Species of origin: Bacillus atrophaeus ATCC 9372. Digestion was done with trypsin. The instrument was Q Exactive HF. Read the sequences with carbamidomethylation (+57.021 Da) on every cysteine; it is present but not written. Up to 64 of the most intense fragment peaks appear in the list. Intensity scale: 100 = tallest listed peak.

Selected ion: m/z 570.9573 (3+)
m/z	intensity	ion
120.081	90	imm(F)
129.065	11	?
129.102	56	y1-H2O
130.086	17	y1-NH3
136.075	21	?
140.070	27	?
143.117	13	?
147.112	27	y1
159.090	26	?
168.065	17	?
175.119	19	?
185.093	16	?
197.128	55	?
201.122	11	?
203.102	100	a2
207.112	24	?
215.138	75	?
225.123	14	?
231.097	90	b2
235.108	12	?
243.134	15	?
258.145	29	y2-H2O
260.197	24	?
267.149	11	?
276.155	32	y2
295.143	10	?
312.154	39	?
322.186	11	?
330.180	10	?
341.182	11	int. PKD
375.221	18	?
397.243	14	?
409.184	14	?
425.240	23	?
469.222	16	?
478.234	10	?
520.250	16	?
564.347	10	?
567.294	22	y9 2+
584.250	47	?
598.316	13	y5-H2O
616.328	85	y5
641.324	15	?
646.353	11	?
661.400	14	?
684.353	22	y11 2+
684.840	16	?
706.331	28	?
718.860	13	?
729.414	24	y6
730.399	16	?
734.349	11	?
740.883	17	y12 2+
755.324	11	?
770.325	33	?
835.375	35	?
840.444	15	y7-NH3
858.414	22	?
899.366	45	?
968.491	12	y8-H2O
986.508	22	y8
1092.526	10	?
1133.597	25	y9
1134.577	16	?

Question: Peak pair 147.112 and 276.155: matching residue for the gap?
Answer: It works out to 129.043, which fits glutamate (E) (residue mass 129.043).

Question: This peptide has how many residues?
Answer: 14 amino acid residues.

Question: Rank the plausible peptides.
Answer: TELSFFEQLPKDEK
Probability: 99%

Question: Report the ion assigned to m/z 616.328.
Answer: m/z 616.328 is identified as y5, representing the last 5 residues (PKDEK), charge 1+.

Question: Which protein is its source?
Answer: HPr kinase/phosphorylase (hprK, A0ABM5M1I9), residues 58 to 71.

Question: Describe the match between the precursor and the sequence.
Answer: The theoretical m/z is 570.9577, which gives an error of -0.7 ppm.